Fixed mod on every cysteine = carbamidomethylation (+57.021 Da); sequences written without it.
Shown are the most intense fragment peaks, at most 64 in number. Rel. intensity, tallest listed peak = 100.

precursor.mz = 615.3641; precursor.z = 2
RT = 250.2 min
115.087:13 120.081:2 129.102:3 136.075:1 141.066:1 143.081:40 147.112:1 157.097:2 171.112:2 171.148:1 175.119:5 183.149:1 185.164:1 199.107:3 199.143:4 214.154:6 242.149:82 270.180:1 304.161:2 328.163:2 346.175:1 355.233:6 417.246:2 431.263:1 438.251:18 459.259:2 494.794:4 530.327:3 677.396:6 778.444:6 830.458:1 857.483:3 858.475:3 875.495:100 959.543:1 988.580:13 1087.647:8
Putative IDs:
- (carb)-VVLPTFILER (prob. 99%)
Formula: C58H96N14O15; Mass error: -3.5 ppm; Bonds covered: 9 of 9; Protein: Oxysterol-binding protein-related protein 9 (OSBPL9, Q96SU4); Organism: Homo sapiens; Order not fixed by the main ion series: none
Interpreted peaks: 115.087 is a_1, 120.081 is F immonium, 143.081 is b_1, 171.112 is int PT-CO, 175.119 is y_1, 199.107 is int PT, 214.154 is a_2, 242.149 is b_2, 304.161 is y_2, 328.163 is int PTF-H2O, 346.175 is int PTF, 355.233 is b_3, 417.246 is y_3, 438.251 is y_7²⁺, 459.259 is int LPTF, 494.794 is y_8²⁺, 530.327 is y_4, 677.396 is y_5, 778.444 is y_6, 857.483 is y_7-H2O, 858.475 is y_7-NH3, 875.495 is y_7, 988.580 is y_8, 1087.647 is y_9

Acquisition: Organism(s): Homo sapiens. Protease used: trypsin. The technique used to fragment the peptides was HCD.